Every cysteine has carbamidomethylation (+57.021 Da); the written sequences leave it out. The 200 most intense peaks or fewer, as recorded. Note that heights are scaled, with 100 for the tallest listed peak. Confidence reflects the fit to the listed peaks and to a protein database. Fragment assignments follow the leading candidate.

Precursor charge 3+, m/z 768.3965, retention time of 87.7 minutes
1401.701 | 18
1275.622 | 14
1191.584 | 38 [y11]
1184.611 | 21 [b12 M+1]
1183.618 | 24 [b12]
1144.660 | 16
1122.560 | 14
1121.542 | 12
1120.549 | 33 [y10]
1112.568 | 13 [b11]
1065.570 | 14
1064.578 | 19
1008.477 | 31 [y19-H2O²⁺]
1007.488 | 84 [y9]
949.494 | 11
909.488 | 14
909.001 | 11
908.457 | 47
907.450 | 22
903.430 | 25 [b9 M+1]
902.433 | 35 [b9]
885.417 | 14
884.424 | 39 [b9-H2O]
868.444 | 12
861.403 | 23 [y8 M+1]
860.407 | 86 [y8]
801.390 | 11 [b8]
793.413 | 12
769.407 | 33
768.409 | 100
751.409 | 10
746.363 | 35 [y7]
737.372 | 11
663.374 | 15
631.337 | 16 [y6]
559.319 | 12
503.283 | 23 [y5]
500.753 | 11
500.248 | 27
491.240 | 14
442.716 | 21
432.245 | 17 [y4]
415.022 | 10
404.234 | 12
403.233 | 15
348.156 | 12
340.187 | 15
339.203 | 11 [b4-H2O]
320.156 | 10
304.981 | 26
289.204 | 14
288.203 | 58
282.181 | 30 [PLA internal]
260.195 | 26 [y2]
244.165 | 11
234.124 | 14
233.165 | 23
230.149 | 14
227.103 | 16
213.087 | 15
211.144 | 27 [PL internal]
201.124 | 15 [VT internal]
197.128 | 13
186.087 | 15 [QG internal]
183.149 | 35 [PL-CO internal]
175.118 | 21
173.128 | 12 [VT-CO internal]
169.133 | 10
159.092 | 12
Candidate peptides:
- LGVSQGCVTPLALFNDQAGDIK (confidence 0.99)
PTMs: only the fixed ones
Calculated mass: 2302.1627 Da
Precursor mass error: +2.1 ppm
Explained intensity: 47%
Cleavages seen: 11 of 21
Observed mass: 2302.168 Da
Order taken from the database: L1-V8, P10-L11, G19-D20, I21-K22

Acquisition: The digestion used trypsin. Setup: Q Exactive HF-X, HCD.